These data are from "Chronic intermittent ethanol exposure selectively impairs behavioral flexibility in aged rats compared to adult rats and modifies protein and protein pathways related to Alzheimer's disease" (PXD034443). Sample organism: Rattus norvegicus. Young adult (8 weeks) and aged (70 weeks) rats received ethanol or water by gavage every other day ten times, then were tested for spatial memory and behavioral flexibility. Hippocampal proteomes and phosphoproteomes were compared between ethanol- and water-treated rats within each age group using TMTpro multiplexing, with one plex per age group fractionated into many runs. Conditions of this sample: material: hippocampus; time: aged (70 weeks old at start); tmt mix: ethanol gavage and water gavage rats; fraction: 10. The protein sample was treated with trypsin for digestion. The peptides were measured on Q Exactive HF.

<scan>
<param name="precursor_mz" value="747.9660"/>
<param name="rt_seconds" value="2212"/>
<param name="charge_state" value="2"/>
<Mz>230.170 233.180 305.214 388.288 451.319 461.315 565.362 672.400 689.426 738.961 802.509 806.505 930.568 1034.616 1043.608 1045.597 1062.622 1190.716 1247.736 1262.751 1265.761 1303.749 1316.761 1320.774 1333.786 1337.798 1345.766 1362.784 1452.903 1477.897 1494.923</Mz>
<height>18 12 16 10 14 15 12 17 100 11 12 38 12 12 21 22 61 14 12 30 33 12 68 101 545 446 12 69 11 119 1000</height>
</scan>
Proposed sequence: [TMTpro]-RLDIQNK[TMTpro] [0.90]
Modifications: a TMTpro tag on the N-terminus and a TMTpro tag on K7
Formula: C53[13C]14H117N15[15N]4O18
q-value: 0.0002
Explained peaks: 305.21 = tag ion, 451.32 = y1, 461.32 = b1, 565.36 = y2, 672.40 = b3-NH3, 689.43 = b3, 738.96 = precursor-H2O(2+), 802.51 = b4, 806.51 = y4, 930.57 = b5, 1034.62 = y6, 1494.92 = precursor